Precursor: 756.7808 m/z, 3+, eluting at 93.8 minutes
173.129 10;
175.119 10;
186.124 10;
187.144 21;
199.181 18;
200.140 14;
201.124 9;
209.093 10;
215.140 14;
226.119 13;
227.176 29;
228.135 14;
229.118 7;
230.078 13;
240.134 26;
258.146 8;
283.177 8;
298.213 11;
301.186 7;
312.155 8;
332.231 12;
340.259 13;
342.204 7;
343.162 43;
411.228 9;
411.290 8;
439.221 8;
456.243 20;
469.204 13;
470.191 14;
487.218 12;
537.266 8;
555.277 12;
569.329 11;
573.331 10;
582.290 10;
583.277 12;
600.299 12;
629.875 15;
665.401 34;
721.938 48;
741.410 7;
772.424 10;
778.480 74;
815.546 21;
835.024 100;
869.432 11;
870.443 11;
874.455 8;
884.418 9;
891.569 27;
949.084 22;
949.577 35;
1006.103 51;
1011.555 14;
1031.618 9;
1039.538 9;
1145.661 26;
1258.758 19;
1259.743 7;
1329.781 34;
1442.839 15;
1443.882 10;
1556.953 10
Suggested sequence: GSINDIILIALNTDLRTIGKK
Posterior probability: 0.99
Modifications: none
Chemical formula: C100H178N28O31
Theoretical neutral mass: 2267.3213 Da
Error: -0.3 ppm
Cleavages seen: 12 of 20
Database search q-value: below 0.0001
Protein: Tudor domain-containing protein 3 (Tdrd3, Q91W18)
Fragment matches: 332.23 [y3]; 815.55 [y7]; 1031.62 [y9]; 1145.66 [y10]; 573.33 [y10++]; 1258.76 [y11]; 629.88 [y11++]; 1329.78 [y12]; 665.40 [y12++]; 721.94 [y13++]; 778.48 [y14++]; 835.02 [y15++]; 891.57 [y16++]; 949.08 [y17++]; 1006.10 [y18++]; 258.15 [b3]; 487.22 [b5]; 600.30 [b6]; 240.13 [b3-H2O]; 469.20 [b5-H2O]; 470.19 [b5-NH3]; 582.29 [b6-H2O]; 583.28 [b6-NH3]; 173.13 [SI-CO internal]; 186.12 [GK internal]; 187.14 [TI-CO internal]; 199.18 [II-CO internal]; 200.14 [IN-CO internal]; 201.12 [SI internal]; 215.14 [TI internal]; 227.18 [II internal]; 228.14 [IN internal]; 229.12 [DI internal]; 230.08 [ND internal]; 298.21 [LIA internal]; 340.26 [IIL internal]; 342.20 [DII internal]; 343.16 [IND internal]; 456.24 [INDI internal]

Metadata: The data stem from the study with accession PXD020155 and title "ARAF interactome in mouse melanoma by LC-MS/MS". Sample origin: Mus musculus. The sample: strain: NRAS-mutated mouse melanoma cells; material: cultured melanoma cells; medium: HAM F-12 with 10% fetal bovine serum; extract: anti-ARAF immunoprecipitation, on-bead tryptic digest. Peptides were generated by digestion with trypsin. These are HCD spectra acquired on Q Exactive HF-X.